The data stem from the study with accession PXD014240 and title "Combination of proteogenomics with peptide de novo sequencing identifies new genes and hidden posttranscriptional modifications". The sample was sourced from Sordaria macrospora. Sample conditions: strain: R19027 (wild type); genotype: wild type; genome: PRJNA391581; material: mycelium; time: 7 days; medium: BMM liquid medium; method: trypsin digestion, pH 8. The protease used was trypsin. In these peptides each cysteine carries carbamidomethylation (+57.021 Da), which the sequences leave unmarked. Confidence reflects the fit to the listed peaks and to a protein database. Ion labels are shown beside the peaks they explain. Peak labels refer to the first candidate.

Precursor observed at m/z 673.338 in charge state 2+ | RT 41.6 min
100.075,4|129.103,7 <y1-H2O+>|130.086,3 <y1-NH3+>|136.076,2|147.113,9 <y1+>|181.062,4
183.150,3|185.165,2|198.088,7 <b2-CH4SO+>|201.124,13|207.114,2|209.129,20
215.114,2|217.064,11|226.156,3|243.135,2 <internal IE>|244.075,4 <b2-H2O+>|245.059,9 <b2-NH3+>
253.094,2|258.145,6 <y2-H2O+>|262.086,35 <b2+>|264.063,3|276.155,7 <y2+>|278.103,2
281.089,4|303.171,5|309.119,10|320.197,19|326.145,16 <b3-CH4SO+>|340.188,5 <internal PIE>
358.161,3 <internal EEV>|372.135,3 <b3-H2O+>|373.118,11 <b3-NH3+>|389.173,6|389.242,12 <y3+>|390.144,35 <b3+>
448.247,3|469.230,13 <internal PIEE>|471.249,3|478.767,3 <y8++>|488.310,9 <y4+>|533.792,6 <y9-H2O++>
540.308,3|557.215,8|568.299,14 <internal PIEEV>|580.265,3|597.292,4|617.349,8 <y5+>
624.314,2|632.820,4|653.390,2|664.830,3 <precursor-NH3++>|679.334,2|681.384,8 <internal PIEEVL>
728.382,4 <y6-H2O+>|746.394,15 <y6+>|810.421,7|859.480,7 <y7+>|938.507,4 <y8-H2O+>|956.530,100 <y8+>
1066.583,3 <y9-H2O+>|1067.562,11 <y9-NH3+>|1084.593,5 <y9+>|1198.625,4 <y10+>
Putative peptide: M(ox)NQPIEEVLEK
Assignment confidence: 0.99
Next best: none
Calculated monoisotopic mass: 1344.6595 Da
Matched intensity: 71%
Backbone bonds with an ion: 10 of 10
Source protein: Uncharacterized protein (SMACR_02229, A0A8S8ZSZ6)
Position in protein: 303-313
Cleavage: one end was not made by the enzyme